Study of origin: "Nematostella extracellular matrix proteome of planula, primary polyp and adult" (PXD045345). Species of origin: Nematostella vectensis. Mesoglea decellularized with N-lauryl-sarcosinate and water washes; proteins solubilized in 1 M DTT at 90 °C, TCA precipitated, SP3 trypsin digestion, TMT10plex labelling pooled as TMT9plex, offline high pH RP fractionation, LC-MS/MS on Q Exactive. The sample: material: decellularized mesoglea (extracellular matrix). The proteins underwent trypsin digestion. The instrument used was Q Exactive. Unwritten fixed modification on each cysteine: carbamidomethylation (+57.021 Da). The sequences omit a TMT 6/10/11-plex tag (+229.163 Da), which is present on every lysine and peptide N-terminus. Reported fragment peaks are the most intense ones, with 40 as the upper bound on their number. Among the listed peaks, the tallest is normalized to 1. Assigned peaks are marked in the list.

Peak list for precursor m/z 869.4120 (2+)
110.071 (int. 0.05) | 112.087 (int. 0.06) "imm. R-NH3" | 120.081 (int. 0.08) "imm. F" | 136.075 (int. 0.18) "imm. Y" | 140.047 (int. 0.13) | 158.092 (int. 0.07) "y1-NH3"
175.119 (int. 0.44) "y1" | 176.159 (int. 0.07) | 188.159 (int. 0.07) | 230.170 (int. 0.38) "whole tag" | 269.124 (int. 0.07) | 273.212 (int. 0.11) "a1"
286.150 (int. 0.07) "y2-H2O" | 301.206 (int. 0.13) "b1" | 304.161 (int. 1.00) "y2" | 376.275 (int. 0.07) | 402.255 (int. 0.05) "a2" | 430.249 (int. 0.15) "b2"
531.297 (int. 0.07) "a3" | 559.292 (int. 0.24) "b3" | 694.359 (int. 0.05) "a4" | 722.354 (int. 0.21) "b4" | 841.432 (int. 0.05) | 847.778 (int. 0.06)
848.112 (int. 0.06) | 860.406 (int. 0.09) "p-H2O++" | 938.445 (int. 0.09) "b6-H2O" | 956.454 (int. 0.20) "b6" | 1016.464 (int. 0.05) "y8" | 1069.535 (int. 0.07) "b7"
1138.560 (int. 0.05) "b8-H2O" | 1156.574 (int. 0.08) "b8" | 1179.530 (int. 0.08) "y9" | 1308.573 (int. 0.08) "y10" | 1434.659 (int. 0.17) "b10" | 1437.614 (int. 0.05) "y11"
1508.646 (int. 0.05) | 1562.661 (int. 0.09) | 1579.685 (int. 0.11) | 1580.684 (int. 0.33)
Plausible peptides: {"AEEYFSLSYDER": "99%"}
Modified residues: only the fixed ones
Elemental formula: C75[13C]4H113N16[15N]O27
Calculated monoisotopic mass: 1736.8096 Da
Precursor mass error: -0.1 ppm
Explained intensity: 78%
Cleavages seen: 9 of 11
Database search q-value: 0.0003
Measured neutral mass: 1736.809 Da